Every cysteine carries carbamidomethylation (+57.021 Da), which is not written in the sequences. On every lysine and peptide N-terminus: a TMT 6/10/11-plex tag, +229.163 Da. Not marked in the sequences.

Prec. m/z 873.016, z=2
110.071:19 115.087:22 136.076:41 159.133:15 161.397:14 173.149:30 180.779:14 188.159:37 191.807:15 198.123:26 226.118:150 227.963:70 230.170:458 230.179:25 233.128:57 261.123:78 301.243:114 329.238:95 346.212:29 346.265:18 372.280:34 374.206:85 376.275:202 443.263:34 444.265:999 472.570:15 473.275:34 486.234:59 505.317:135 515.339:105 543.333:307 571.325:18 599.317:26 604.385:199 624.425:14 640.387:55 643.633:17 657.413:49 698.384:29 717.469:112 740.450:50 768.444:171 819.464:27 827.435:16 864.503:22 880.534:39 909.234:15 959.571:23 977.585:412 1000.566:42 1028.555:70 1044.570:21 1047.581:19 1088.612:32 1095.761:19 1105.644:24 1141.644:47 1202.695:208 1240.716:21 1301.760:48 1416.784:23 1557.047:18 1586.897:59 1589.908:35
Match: VDVPQPYIVEK (confidence 99%)
Modifications: only the fixed ones
Matched intensity: 86%
Backbone bonds with an ion: 10 of 10
Taxon: Drosophila melanogaster
Order not fixed by the main ion series: none
Ions assigned:
110.071 19 ?
115.087 22 ?
136.076 41 immonium Y
159.133 15 ?
161.397 14 ?
173.149 30 ?
180.779 14 ?
188.159 37 ?
191.807 15 ?
198.123 26 int(PQ-CO)
226.118 150 int(PQ)
227.963 70 ?
230.170 458 tag ion
230.179 25 ?
233.128 57 int(PY-CO)
261.123 78 int(PY)
301.243 114 a1
329.238 95 b1
346.212 29 ?
346.265 18 ?
372.280 34 ?
374.206 85 int(PYI)
376.275 202 y1
443.263 34 ?
444.265 999 b2
472.570 15 ?
473.275 34 int(PYIV)
486.234 59 int(PQPY)
505.317 135 y2
515.339 105 a3
543.333 307 b3
571.325 18 ?
599.317 26 int(PQPYI)
604.385 199 y3
624.425 14 ?
640.387 55 b4
643.633 17 ?
657.413 49 ?
698.384 29 int(PQPYIV)
717.469 112 y4
740.450 50 a5
768.444 171 b5
819.464 27 ?
827.435 16 ?
864.503 22 prec-NH3++
880.534 39 y5
909.234 15 ?
959.571 23 y6-H2O
977.585 412 y6
1000.566 42 a7
1028.555 70 b7
1044.570 21 ?
1047.581 19 ?
1088.612 32 y7-NH3
1095.761 19 ?
1105.644 24 y7
1141.644 47 b8
1202.695 208 y8
1240.716 21 b9
1301.760 48 y9
1416.784 23 y10
1557.047 18 ?
1586.897 59 ?
1589.908 35 ?

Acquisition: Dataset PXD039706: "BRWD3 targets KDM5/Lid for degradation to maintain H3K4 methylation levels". Sample origin: Drosophila melanogaster. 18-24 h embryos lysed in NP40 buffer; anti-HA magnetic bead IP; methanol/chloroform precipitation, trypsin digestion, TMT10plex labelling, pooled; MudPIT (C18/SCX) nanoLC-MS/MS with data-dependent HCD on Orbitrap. The sample: material: embryos; time: 18-24 h after egg laying; extract: anti-HA immunoprecipitation; mixed conditions: BRWD3-HA IP and Oregon-R control IP, 3 replicates each. Digest: trypsin. Instrument: Orbitrap Fusion; fragmentation: HCD.